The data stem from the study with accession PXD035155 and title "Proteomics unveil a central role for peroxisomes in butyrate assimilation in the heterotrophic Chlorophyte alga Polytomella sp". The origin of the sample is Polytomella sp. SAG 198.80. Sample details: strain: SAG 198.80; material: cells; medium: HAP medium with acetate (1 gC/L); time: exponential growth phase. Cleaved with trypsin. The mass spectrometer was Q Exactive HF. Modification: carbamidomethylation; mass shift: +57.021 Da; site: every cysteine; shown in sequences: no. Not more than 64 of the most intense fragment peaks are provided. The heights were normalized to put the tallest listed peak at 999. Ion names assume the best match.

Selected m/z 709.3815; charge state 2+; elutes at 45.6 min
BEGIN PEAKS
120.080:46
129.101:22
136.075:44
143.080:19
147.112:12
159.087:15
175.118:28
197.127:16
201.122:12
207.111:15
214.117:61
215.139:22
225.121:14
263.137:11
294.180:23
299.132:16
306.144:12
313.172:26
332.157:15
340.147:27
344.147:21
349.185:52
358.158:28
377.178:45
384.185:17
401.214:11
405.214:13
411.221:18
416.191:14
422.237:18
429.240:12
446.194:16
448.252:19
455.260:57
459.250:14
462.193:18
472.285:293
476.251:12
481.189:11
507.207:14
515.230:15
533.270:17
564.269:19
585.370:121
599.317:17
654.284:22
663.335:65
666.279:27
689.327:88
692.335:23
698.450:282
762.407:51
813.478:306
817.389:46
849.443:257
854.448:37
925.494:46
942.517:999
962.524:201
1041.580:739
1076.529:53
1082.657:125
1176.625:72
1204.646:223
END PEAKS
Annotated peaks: [(175.118, "y1"), (472.285, "y4"), (585.370, "y5"), (698.450, "y6"), (813.478, "y7"), (942.517, "y8"), (1041.580, "y9"), (1204.646, "y10"), (143.080, "b2"), (214.117, "b3"), (377.178, "b4"), (476.251, "b5"), (455.260, "y4-NH3"), (925.494, "y8-NH3"), (349.185, "a4"), (448.252, "a5"), (201.122, "int. SL"), (263.137, "int. YV"), (306.144, "int. AAY"), (340.147, "int. EDL-H2O"), (358.158, "int. EDL"), (507.207, "int. YVED"), (136.075, "imm(Y)")]
Call: AAAYVEDLIPSLR (99%)
Modifications: none | Formula: C64H104N16O20 | Calculated monoisotopic mass: 1416.7613 Da | Mass error: -9.0 ppm | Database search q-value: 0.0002 | Observed mass: 1416.748 Da